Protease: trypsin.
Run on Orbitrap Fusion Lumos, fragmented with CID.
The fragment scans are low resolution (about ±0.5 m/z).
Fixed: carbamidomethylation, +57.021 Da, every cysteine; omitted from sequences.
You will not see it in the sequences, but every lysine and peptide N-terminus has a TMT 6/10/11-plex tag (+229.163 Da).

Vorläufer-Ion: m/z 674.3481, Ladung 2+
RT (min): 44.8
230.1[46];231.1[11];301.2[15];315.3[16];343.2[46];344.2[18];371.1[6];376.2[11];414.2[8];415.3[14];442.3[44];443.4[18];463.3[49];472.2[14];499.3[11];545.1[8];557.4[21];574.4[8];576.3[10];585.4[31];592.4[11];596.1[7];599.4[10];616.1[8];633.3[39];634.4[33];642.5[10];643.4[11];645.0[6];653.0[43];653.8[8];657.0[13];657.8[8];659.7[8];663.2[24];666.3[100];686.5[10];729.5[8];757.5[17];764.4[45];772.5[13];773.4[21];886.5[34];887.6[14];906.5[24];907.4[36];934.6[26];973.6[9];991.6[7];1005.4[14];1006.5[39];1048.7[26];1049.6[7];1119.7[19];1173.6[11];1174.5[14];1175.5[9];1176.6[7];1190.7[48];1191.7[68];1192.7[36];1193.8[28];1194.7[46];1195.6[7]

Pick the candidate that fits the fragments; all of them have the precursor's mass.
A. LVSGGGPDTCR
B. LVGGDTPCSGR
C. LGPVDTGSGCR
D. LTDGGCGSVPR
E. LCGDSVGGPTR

Choice B (LVGGDTPCSGR).

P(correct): 0.95
Marked peaks: 301.2 is y3-18, 315.3 is a1, 343.2 is b1, 414.2 is a2, 442.3 is b2, 443.4 is b2 iso1, 499.3 is b3, 576.3 is y5, 666.3 is prec-17^2, 772.5 is b6, 906.5 is y9, 1005.4 is y10, 1173.6 is b10